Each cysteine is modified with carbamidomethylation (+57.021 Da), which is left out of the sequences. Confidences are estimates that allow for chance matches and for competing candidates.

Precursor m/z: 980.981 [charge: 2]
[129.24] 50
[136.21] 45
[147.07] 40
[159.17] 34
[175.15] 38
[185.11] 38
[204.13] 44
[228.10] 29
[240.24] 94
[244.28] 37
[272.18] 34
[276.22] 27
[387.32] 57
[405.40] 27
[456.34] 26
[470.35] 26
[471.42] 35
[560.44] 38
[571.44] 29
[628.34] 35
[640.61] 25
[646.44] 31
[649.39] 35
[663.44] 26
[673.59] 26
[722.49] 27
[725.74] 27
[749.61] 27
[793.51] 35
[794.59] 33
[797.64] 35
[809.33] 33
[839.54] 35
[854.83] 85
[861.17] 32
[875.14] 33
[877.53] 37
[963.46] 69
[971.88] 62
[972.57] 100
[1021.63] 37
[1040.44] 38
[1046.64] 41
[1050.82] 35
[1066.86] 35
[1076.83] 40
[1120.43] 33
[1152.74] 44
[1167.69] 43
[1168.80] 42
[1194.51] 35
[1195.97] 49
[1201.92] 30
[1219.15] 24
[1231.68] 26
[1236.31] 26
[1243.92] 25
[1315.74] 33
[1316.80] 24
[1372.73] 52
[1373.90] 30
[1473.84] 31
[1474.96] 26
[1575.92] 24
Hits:
1. (+26.02)-VNFTTGYIDYDKLEEK	highly likely, 85%
Theoretical neutral mass: 1959.9466 Da; Explained intensity: 33%; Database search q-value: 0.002
Fragment assignments:
y(1)-H2O	129.24
imm Y	136.21
y(1)	147.07
b(2)	240.24
y(2)	276.22
b(3)	387.32
y(3)	405.40
b(4)-H2O	470.35
b(5)-H2O	571.44
y(5) or b(6)	646.44
b(12)^2+	722.49
b(7)	809.33
parent-H2O^2+	971.88
y(9)	1152.74
y(10)	1315.74
y(10) M+1	1316.80
y(11)	1372.73
y(11) M+1	1373.90
y(12)	1473.84
y(12) M+1	1474.96

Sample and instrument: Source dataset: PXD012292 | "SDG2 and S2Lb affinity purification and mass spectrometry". The sample was sourced from Arabidopsis thaliana. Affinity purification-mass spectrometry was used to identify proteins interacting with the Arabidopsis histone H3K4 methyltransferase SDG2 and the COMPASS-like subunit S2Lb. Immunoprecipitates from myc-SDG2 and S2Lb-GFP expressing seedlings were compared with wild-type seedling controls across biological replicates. Recorded for this sample: material: seedlings; time: 10 days old. Protease used: trypsin. Mass spectrometer used: Orbitrap Fusion. Fragment m/z values are accurate only to about 0.5.